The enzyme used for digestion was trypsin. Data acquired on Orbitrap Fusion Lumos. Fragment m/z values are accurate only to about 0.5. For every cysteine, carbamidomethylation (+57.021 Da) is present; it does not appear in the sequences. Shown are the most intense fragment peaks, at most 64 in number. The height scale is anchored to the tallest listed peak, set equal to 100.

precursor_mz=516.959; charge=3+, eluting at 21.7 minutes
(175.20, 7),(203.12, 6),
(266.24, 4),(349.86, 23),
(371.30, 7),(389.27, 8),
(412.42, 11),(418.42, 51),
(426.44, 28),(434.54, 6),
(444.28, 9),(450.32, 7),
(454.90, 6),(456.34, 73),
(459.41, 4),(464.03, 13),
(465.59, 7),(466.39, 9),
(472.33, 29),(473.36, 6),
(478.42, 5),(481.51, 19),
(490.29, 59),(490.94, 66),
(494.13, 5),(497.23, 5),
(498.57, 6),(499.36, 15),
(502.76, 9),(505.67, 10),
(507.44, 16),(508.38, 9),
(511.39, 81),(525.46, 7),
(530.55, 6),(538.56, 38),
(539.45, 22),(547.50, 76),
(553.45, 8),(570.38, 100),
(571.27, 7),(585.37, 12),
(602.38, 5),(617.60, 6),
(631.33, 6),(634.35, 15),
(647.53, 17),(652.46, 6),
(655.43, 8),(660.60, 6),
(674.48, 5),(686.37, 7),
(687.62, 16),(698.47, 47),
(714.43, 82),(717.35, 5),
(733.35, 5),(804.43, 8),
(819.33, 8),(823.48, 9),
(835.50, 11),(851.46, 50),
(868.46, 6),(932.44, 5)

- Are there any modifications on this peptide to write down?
  No, none to report.

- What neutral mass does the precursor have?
  Take the m/z, subtract 1.00728, multiply what remains by 3, and you get 1547.855 Da.

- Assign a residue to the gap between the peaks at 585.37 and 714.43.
  Taking the difference yields 129.06, in agreement with glutamate (E), residue mass 129.04.

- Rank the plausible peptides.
  1) VRTDIEHKNPALR | near certain, 99%

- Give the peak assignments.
  175.20 = y1, 456.34 = y4, 570.38 = y5, 698.47 = y6, 349.86 = y6 2+, 835.50 = y7, 418.42 = y7 2+, 647.53 = y11 2+, 472.33 = b4, 585.37 = b5, 714.43 = b6, 851.46 = b7, 426.44 = b7 2+, 490.29 = b8 2+, 547.50 = b9 2+, 631.33 = b11 2+, 481.51 = b8-H2O 2+, 444.28 = a4, 473.36 = b4 13C, 571.27 = y5 13C

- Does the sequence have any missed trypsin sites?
  After R2 and K8; 2 in total.